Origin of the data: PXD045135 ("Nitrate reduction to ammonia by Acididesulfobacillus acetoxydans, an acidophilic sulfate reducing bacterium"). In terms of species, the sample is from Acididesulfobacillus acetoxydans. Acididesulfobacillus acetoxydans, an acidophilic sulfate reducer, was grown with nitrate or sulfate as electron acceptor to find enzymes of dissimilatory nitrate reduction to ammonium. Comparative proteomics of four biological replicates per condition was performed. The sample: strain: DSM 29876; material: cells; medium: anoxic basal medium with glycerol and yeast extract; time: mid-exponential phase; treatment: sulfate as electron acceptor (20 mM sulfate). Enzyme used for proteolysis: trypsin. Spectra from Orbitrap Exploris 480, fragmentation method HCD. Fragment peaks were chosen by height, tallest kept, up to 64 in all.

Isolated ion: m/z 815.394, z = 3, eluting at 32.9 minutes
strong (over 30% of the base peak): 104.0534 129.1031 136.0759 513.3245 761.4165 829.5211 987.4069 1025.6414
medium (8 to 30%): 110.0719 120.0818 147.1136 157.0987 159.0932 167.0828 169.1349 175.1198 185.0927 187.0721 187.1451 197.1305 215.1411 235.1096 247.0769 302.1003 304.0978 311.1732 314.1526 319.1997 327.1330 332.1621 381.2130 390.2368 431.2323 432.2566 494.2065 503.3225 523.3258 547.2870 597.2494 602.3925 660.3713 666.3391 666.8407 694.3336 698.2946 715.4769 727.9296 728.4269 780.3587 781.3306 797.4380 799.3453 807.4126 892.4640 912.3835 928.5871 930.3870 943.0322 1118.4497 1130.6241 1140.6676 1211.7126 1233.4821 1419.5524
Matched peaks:
147.1136  y1
319.1997  y3
390.2368  y4
503.3225  y5
602.3925  y6
715.4769  y7
829.5211  y8
928.5871  y9
1025.6414  y10
513.3245  y10++
1140.6676  y11
1211.7126  y12
597.2494  b5
698.2946  b6
799.3453  b7
930.3870  b8
987.4069  b9
494.2065  b9++
1118.4497  b10
1233.4821  b11
1419.5524  b13
129.1031  y1-H2O
781.3306  b7-H2O
912.3835  b8-H2O
169.1349  int. PV-CO
187.0721  int. DA
197.1305  int. PV
247.0769  int. MD
302.1003  int. DAD
304.0978  int. GMD
311.1732  int. PVN
523.3258  int. PVNLV
104.0534  M immonium
110.0719  H immonium
Proposed peptide: EAMHQTTMGMDADPVNLVLATAK [confident, 99%]
Molecular formula: C102H170N28O35S3
Calculated monoisotopic mass: 2443.1546 Da
Share of listed intensity explained: 61%
From protein: Carbon monoxide dehydrogenase (DEACI_1092, A0A8S0W798)
Location: 190-212
Measured neutral mass: 2443.160 Da